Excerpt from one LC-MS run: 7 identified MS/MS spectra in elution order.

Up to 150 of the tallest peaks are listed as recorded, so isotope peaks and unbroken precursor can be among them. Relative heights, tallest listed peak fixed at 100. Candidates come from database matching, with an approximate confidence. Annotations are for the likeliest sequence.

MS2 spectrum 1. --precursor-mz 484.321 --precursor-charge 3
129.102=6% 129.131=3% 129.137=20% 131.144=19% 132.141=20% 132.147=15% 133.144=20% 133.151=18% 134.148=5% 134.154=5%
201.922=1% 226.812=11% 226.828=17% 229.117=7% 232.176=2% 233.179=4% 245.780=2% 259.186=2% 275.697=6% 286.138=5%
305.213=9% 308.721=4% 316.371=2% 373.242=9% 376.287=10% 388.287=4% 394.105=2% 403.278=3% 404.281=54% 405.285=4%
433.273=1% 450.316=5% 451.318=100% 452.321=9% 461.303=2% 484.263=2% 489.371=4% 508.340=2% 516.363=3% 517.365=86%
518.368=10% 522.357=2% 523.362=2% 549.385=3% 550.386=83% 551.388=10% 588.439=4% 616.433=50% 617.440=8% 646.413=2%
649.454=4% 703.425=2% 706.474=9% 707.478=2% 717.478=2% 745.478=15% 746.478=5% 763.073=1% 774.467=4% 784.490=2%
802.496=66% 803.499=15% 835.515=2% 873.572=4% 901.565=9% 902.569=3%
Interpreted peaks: 451.32 y1, 517.37 b2, 550.39 y2, 802.50 b5, 404.28 b1, 616.43 b3, 129.14 reporter ion, 133.14 reporter ion, 132.14 reporter ion, 131.14 reporter ion, 133.15 reporter ion, 745.48 b4, 803.50 b5 iso1, 132.15 reporter ion, 518.37 b2 iso1, 376.29 a1, 551.39 y2 iso1, 305.21 tag ion, 706.47 y4, 452.32 y1 iso1, 901.57 b6, 617.44 b3 iso1, 229.12 internal-VE, 275.70 y2^2, 134.15 reporter ion, 746.48 b4 iso1, 286.14 internal-VEG, 134.15 reporter ion, 649.45 y3, 405.29 b1 iso1, 873.57 a6, 588.44 a3, 489.37 a2, 129.13 reporter ion, 902.57 b6 iso1, 784.49 b5-H2O, 835.52 y5, 717.48 a4, 707.48 y4 iso1
Best candidate: [TMTpro]-VIVEGVVK[TMTpro], 99%
Modifications: a TMTpro tag on the N-terminus and a TMTpro tag on K8
Molecular formula: C55[13C]14H121N11[15N]4O17
Intensity explained: 88%
Bonds covered: 7 of 7
Precursor neutral mass: 1449.941 Da

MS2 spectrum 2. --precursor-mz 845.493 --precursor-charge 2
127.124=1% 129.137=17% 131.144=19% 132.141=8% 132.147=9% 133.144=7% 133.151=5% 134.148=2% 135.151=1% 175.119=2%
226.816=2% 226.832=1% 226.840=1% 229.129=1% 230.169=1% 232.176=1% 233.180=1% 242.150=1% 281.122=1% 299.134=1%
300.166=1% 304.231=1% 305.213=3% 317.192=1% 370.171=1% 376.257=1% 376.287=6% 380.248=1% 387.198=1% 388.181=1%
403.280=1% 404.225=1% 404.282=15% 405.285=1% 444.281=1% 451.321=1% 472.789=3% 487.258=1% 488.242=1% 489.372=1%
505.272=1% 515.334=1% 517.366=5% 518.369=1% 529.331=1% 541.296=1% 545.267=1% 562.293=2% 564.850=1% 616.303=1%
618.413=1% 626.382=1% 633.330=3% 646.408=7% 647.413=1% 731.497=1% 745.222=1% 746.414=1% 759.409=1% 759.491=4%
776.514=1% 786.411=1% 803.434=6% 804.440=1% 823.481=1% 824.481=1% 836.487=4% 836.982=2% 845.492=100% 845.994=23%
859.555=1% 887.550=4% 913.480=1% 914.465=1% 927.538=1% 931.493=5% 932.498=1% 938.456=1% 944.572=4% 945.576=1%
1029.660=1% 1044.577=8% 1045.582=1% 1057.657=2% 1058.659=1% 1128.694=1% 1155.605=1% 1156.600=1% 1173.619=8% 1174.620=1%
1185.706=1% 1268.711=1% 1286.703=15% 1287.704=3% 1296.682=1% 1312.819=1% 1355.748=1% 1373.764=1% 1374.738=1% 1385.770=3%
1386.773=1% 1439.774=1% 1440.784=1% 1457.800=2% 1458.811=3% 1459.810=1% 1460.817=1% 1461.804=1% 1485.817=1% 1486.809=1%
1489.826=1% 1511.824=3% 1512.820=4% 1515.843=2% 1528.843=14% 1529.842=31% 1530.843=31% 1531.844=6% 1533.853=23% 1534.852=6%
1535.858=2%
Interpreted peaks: 845.49 prec^2, 845.99 prec^2 iso1, 131.14 reporter ion, 129.14 reporter ion, 404.28 b1, 1286.70 y13, 132.15 reporter ion, 1044.58 y11, 132.14 reporter ion, 1173.62 y12, 133.14 reporter ion, 646.41 b3, 376.29 a1, 803.43 y9, 133.15 reporter ion, 517.37 b2, 931.49 y10, 944.57 b6, 759.49 b4, 887.55 b5, 836.49 prec-H2O^2, 305.21 tag ion, 633.33 y7, 1287.70 y13 iso1, 175.12 y1, 134.15 reporter ion, 1057.66 b7, 562.29 y6, 836.98 prec-H2O^2 iso1, 1045.58 y11 iso1, 1174.62 y12 iso1, 1128.69 b8, 404.23 y4, 135.15 reporter ion, 127.12 reporter ion, 914.47 y10-NH3, 746.41 y8, 618.41 a3, 804.44 y9 iso1, 932.50 y10 iso1, 229.13 y2-NH3, 616.30 y7-NH3, 545.27 y6-NH3, 1029.66 a7, 317.19 y3, 859.56 a5, 945.58 b6 iso1, 489.37 a2, 1185.71 b9, 786.41 y9-NH3, 1155.61 y12-H2O, 913.48 y10-H2O, 405.29 b1 iso1, 387.20 y4-NH3, 647.41 b3 iso1, 731.50 a4, 505.27 y5, 518.37 b2 iso1, 300.17 y3-NH3, 1156.60 y12-H2O iso1, 242.15 internal-LQ, 487.26 y5-H2O, 1058.66 b7 iso1, 927.54 b6-NH3, 488.24 y5-NH3
Best candidate: [TMTpro]-VIELQGIAGTSAAR, 99%
Modifications: a TMTpro tag on the N-terminus
Molecular formula: C67[13C]7H129N19[15N]2O23
Intensity explained: 67%
Bonds covered: 12 of 13
Precursor neutral mass: 1688.971 Da

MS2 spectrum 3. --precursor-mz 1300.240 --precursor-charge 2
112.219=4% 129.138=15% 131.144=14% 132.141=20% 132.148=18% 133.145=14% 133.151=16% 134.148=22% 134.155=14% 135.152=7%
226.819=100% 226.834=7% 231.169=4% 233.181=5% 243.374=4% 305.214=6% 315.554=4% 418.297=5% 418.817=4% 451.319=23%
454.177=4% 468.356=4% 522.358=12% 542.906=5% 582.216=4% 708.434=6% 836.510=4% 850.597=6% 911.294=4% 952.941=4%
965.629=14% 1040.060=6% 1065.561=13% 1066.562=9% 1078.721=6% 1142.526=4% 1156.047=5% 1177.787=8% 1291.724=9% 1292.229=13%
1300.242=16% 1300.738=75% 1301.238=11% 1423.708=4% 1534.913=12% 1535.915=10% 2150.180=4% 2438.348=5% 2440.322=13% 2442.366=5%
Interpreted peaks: 451.32 y1, 134.15 reporter ion, 132.14 reporter ion, 132.15 reporter ion, 1300.24 prec^2, 133.15 reporter ion, 129.14 reporter ion, 131.14 reporter ion, 134.16 reporter ion, 965.63 b3, 133.15 reporter ion, 1292.23 prec-NH3^2 iso1, 1065.56 y7, 522.36 y2, 1534.91 b8, 1535.92 b8 iso1, 1291.72 prec-NH3^2, 1066.56 y7 iso1, 1177.79 b5, 135.15 reporter ion, 1078.72 b4, 850.60 b2, 305.21 tag ion, 708.43 y3, 418.30 b1
Best candidate: [TMTpro]-LK[TMTpro]DLVNQDGGENWAK[TMTpro], 99%
Modifications: a TMTpro tag on the N-terminus, a TMTpro tag on K2 and a TMTpro tag on K15
Molecular formula: C97[13C]21H190N24[15N]6O34
Intensity explained: 51%
Bonds covered: 9 of 14
Precursor neutral mass: 2598.465 Da

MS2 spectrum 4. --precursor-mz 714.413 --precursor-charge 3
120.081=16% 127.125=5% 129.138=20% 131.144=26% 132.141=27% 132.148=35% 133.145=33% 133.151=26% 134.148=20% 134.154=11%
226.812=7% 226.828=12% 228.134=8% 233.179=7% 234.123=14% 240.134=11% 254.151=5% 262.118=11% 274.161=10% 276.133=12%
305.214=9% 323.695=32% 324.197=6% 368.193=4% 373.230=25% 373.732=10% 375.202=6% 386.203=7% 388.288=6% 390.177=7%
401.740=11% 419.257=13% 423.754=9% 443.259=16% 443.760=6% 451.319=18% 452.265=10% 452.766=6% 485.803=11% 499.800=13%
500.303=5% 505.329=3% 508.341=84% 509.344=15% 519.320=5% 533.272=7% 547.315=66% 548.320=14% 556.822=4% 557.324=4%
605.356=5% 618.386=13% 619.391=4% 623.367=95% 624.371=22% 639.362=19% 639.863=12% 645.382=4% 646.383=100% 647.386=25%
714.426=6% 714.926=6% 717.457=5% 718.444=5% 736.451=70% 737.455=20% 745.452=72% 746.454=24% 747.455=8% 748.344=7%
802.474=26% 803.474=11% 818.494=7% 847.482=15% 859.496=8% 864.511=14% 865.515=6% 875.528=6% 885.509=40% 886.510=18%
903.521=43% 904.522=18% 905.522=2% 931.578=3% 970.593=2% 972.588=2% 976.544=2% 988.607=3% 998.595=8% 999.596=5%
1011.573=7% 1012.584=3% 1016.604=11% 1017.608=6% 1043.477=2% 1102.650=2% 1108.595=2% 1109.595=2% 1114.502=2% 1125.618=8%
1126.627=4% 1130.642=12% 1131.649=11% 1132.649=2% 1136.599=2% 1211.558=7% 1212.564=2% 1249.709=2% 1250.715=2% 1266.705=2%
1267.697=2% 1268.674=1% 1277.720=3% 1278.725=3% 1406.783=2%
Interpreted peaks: 646.38 b3, 623.37 y3, 508.34 y2, 745.45 b4, 736.45 y4, 547.32 b2, 903.52 b6, 885.51 b6-H2O, 132.15 reporter ion, 133.15 reporter ion, 132.14 reporter ion, 133.15 reporter ion, 802.47 b5, 131.14 reporter ion, 647.39 b3 iso1, 746.45 b4 iso1, 624.37 y3 iso1, 134.15 reporter ion, 129.14 reporter ion, 737.46 y4 iso1, 451.32 y1, 904.52 b6 iso1, 886.51 b6-H2O iso1, 120.08 imm(F), 509.34 y2 iso1, 847.48 y5-NH3, 548.32 b2 iso1, 864.51 y5, 234.12 internal-NF-CO, 618.39 a3, 419.26 b1, 1130.64 b8, 276.13 internal-FQ, 134.15 reporter ion, 1016.60 b7, 803.47 b5 iso1, 1131.65 b8 iso1, 262.12 internal-NF, 305.21 tag ion, 423.75 y5-H2O^2, 998.60 b7-H2O, 1125.62 y7, 228.13 internal-QV, 1011.57 y6, 390.18 internal-NFQ, 386.20 internal-GTIN, 875.53 a6, 865.52 y5 iso1, 375.20 internal-INF, 1017.61 b7 iso1, 127.13 reporter ion, 718.44 y4-H2O, 999.60 b7-H2O iso1, 519.32 a2, 717.46 a4, 605.36 y3-H2O, 1126.63 y7 iso1, 619.39 a3 iso1, 1012.58 y6 iso1, 1278.73 b9 iso1, 988.61 a7, 1277.72 b9, 905.52 b6 iso2, 1132.65 b8 iso2, 1102.65 a8, 1108.60 y7-NH3, 1109.60 y7-NH3 iso1
Best candidate: [TMTpro]-NQVVGTINFQLDGK[TMTpro], 99%
Modifications: a TMTpro tag on the N-terminus and a TMTpro tag on K14
Molecular formula: C83[13C]14H159N21[15N]4O28
Intensity explained: 79%
Bonds covered: 13 of 13
Precursor neutral mass: 2140.217 Da
Probably mixed in: [TMTpro]-TVLEALPAASHPMDVMR, 3+, precursor 714.72. Ions: 505.33 b2, 747.46 b4, 748.34 y6, 818.49 b5, 931.58 b6, 1043.48 y9, 1211.56 y11

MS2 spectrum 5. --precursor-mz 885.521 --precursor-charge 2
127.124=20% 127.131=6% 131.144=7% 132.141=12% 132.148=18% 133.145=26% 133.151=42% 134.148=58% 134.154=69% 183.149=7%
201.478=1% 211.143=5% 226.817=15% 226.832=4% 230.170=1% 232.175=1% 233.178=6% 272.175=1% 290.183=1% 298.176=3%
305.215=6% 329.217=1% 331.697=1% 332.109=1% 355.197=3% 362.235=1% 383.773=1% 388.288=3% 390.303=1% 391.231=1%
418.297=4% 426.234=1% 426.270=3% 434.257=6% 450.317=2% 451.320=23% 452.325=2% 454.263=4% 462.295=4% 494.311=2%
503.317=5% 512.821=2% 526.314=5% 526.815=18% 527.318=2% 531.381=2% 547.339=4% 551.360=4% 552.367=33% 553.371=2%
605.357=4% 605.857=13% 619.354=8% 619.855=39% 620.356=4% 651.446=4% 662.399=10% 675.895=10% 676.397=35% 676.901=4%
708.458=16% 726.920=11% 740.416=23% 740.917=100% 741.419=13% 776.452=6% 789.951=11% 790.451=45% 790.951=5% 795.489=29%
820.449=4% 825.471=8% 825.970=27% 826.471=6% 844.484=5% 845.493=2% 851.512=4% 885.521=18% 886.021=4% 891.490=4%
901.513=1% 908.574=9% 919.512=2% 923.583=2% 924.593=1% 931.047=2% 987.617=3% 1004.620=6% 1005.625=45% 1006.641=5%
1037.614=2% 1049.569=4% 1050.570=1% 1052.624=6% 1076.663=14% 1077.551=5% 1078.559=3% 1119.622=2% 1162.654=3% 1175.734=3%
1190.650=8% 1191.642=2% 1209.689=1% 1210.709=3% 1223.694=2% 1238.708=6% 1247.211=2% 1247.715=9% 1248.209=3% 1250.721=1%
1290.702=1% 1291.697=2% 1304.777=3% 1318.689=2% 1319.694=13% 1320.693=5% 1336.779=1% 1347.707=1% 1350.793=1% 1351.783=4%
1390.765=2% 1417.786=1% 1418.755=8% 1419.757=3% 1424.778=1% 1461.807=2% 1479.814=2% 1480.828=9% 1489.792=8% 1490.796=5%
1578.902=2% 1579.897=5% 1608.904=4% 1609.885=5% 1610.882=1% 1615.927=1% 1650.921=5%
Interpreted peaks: 134.15 reporter ion, 134.15 reporter ion, 133.15 reporter ion, 133.15 reporter ion, 451.32 y1, 127.12 reporter ion, 885.52 prec^2, 132.15 reporter ion, 1319.69 b9, 132.14 reporter ion, 1190.65 b8, 131.14 reporter ion, 305.22 tag ion, 434.26 b1, 127.13 reporter ion, 1320.69 b9 iso1, 886.02 prec^2 iso1, 820.45 b4, 851.51 y5, 547.34 b2, 426.27 y5^2, 1223.69 y8, 1119.62 b7, 919.51 b5, 1037.61 y7, 452.33 y1 iso1, 901.51 b5-H2O, 1336.78 y9
Best candidate: [TMTpro]-EIWSVSLAEK[TMTpro], 90%
Modifications: a TMTpro tag on the N-terminus and a TMTpro tag on K10
Molecular formula: C69[13C]14H134N14[15N]4O23
Intensity explained: 31%
Bonds covered: 8 of 9
Precursor neutral mass: 1769.027 Da
Probably mixed in: [TMTpro]-GK[TMTpro]EEWIEVAPLSGVTK[TMTpro], 3+, precursor 885.86. Ions: 552.37 y2, 708.46 y4, 795.49 y5, 908.57 y6, 923.58 b3, 1005.63 y7, 1052.62 b4, 1076.66 y8, 1175.73 y9, 1304.78 y10, 1351.78 b6, 1480.83 b7, 1579.90 b8, 1650.92 b9

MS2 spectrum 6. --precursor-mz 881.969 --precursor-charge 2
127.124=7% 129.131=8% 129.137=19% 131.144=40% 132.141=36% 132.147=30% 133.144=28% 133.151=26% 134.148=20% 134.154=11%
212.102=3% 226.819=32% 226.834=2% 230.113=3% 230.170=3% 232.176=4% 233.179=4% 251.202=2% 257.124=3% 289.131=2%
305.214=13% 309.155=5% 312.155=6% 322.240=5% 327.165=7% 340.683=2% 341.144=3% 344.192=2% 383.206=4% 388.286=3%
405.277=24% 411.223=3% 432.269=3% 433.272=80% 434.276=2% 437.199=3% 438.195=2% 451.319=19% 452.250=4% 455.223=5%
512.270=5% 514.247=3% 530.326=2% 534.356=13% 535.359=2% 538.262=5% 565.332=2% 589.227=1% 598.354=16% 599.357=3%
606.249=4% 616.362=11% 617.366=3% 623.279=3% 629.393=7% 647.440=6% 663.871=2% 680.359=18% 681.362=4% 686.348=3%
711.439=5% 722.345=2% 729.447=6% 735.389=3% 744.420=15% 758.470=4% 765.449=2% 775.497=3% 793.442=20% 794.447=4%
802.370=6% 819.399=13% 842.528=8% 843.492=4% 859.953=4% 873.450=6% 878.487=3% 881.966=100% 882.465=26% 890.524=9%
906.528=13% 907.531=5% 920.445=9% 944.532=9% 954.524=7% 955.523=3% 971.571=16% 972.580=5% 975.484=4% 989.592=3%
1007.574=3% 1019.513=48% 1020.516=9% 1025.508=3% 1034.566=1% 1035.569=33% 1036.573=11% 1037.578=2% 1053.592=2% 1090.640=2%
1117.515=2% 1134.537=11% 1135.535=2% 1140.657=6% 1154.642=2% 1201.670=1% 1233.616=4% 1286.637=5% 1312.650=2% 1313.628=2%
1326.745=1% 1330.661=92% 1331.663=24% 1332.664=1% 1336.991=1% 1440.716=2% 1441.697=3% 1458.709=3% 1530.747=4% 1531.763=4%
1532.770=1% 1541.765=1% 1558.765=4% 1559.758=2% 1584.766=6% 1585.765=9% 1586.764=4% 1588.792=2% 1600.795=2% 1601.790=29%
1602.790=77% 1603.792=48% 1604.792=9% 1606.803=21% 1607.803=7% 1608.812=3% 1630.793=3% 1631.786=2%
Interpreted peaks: 881.97 prec^2, 1330.66 y11, 433.27 b1, 1019.51 y8, 131.14 reporter ion, 132.14 reporter ion, 132.15 reporter ion, 133.14 reporter ion, 133.15 reporter ion, 882.47 prec^2 iso1, 405.28 a1, 1331.66 y11 iso1, 134.15 reporter ion, 129.14 reporter ion, 744.42 b4, 305.21 tag ion, 819.40 y6, 134.15 reporter ion, 1134.54 y9, 944.53 b6, 920.45 y7, 1020.52 y8 iso1, 129.13 reporter ion, 127.12 reporter ion, 629.39 b3, 873.45 prec-NH3^2, 1140.66 b8, 802.37 y6-NH3, 312.16 internal-PVD, 512.27 internal-PVDVT, 1233.62 y10, 383.21 internal-PVW, 843.49 b5, 606.25 y4-NH3, 514.25 internal-PVWM, 437.20 y3, 411.22 internal-PVDV, 623.28 y4, 434.28 b1 iso1, 1117.52 y9-NH3, 289.13 y2-NH3, 1313.63 y11-NH3, 722.35 y5, 1135.54 y9 iso1, 530.33 b2, 1312.65 y11-H2O, 1332.66 y11 iso2, 1326.75 b9
Best candidate: [TMTpro]-QPVDVTPVWMMR, 99%
Modifications: a TMTpro tag on the N-terminus
Molecular formula: C73[13C]7H128N18[15N]2O20S2
Intensity explained: 55%
Bonds covered: 9 of 11
Precursor neutral mass: 1761.923 Da
Probably mixed in: [TMTpro]-M[Oxidation]LDILEPTQQTVDQLM[Oxidation]K[TMTpro], 3+, precursor 881.81. Ions: 451.32 y1, 565.33 b2, 598.35 y2, 680.36 b3, 711.44 y3, 793.44 b4, 906.53 b5, 954.52 y5, 1035.57 b6, 1053.59 y6, 1154.64 y7

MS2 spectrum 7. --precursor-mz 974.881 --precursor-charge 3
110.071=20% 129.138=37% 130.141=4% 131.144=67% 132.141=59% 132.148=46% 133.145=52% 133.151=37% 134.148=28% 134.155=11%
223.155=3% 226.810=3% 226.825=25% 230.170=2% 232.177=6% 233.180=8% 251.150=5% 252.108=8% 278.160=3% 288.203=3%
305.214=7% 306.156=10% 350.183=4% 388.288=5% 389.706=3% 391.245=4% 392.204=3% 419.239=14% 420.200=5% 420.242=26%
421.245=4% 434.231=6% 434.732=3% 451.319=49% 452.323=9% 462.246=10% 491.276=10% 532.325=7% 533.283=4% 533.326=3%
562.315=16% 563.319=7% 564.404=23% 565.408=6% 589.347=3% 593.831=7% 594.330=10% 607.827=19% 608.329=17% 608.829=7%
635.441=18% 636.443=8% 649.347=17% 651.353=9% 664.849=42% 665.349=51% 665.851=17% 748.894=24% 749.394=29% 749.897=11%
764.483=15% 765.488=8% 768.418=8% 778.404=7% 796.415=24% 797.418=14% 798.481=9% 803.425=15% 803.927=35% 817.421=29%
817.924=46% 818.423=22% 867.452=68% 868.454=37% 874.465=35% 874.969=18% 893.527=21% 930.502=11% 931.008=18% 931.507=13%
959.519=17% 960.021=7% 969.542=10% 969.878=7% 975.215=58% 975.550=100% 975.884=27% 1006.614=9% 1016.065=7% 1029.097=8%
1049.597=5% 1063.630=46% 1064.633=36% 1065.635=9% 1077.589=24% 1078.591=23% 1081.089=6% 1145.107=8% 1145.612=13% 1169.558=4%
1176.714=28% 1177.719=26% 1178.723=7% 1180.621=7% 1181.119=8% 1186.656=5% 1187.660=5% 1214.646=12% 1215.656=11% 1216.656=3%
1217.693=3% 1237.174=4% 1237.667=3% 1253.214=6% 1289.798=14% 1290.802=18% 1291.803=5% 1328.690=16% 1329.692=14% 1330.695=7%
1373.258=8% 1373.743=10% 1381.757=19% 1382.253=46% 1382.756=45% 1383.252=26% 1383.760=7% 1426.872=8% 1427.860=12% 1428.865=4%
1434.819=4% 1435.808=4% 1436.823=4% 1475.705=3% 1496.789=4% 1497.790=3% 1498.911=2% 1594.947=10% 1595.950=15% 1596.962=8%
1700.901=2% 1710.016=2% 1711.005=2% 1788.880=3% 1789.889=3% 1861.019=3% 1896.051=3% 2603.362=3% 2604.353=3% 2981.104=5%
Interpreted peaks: 867.45 b6, 131.14 reporter ion, 132.14 reporter ion, 133.15 reporter ion, 665.35 b10^2 iso1, 451.32 y1, 1063.63 y7, 817.92 b13^2 iso1, 132.15 reporter ion, 664.85 b10^2, 129.14 reporter ion, 133.15 reporter ion, 868.45 b6 iso1, 1064.63 y7 iso1, 749.39 b12^2 iso1, 817.42 b13^2, 134.15 reporter ion, 1176.71 y8, 420.24 b1, 1177.72 y8 iso1, 1077.59 b8, 748.89 b12^2, 796.42 b5, 1078.59 b8 iso1, 564.40 y2, 818.42 b13^2 iso2, 893.53 y5, 110.07 imm(H), 607.83 b9^2, 1290.80 y9 iso1, 931.01 b15^2 iso1, 635.44 y3, 649.35 b4, 608.33 b9^2 iso1, 665.85 b10^2 iso2, 562.32 b3, 1328.69 b10, 764.48 y4, 1595.95 y12 iso1, 1329.69 b10 iso1, 797.42 b5 iso1, 419.24 internal-APLH, 1289.80 y9, 931.51 b15^2 iso2, 1214.65 b9, 134.16 reporter ion, 749.90 b12^2 iso2, 1215.66 b9 iso1, 930.50 b15^2, 306.16 internal-PAH, 491.28 b2, 1594.95 y12, 462.25 internal-PLHN, 452.32 y1 iso1, 1065.64 y7 iso2, 1006.61 y6, 765.49 y4 iso1, 1596.96 y12 iso2, 636.44 y3 iso1, 768.42 a5, 252.11 internal-HN, 305.21 tag ion, 1330.70 b10 iso2, 532.33 internal-PAHLI, 563.32 b3 iso1, 608.83 b9^2 iso2, 778.40 b5-H2O, 1178.72 y8 iso2, 565.41 y2 iso1, 1291.80 y9 iso2, 1187.66 a9 iso1, 251.15 internal-LH, 1186.66 a9, 1049.60 a8, 420.20 internal-HNPA, 421.25 b1 iso1, 130.14 reporter ion, 1496.79 b12, 1216.66 b9 iso2, 589.35 internal-PAHLIG, 533.33 internal-PAHLI iso1, 1497.79 b12 iso1, 223.16 internal-LH-CO
Best candidate: [TMTpro]-DAASFAPLHNPAHLIGIEEALK[TMTpro], 99%
Modifications: a TMTpro tag on the N-terminus and a TMTpro tag on K22
Molecular formula: C121[13C]14H214N30[15N]4O37
Intensity explained: 67%
Bonds covered: 19 of 21
Precursor neutral mass: 2921.621 Da

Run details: The protein sample was treated with trypsin for digestion. Measurements were performed with Orbitrap Fusion Lumos as the instrument.